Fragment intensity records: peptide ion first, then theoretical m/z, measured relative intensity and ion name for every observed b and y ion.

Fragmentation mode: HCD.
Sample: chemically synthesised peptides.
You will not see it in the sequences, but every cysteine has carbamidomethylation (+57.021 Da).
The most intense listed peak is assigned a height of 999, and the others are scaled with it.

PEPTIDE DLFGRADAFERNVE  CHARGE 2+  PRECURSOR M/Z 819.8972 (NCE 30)
1122.5215   120 b10, 1050.4851   120 y9, 993.4789   60 b9, 864.4210   420 y7, 775.3734   440 b7, 762.3837   999 y13++, 746.3706   170 b13++, 696.8364   100 b12++
660.3464   70 b6, 639.8149   190 b11++, 589.3093   100 b5, 517.2729   130 y4, 433.2082   50 b4, 229.1183   90 b2, 148.0604   190 y1

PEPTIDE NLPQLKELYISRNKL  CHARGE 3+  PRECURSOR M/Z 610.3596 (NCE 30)
1376.8260   20 y11, 1263.7419   20 y10, 1135.6470   40 y9, 1006.6044   20 y8, 936.5513   10 b8, 893.5203   50 y7, 823.4672   10 b7, 801.4723   999 y13++
752.9459   50 y12++, 730.4570   80 y6, 688.9166   60 y11++, 632.3746   30 y10++, 617.3729   90 y5, 568.3271   10 y9++, 530.3409   10 y4, 503.8058   10 y8++
447.2638   20 y7++, 365.7321   10 y6++, 260.1969   10 y2, 228.1343   150 b2, 132.1019   20 y1

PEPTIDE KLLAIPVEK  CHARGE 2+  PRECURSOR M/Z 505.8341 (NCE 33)
882.5659   240 y8, 864.5553   30 b8, 769.4818   500 y7, 735.5127   50 b7, 656.3978   220 y6, 636.4443   10 b6, 585.3607   120 y5, 539.3915   180 b5
472.2766   999 y4, 426.3075   60 b4, 375.2238   30 y3, 355.2704   50 b3, 318.7258   10 b6++, 276.1554   160 y2, 242.1863   70 b2, 147.1128   110 y1

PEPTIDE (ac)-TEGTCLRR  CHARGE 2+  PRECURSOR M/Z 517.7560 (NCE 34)
891.4465   20 y7, 860.3931   150 b7, 762.4039   40 y6, 705.3824   20 y5, 604.3348   40 y4, 446.2269   220 y7++, 444.3041   30 y3, 431.1772   40 b4
381.7056   999 y6++, 353.1949   50 y5++, 331.2201   20 y2, 330.1296   130 b3, 302.6710   60 y4++, 273.1081   40 b2, 175.1190   629 y1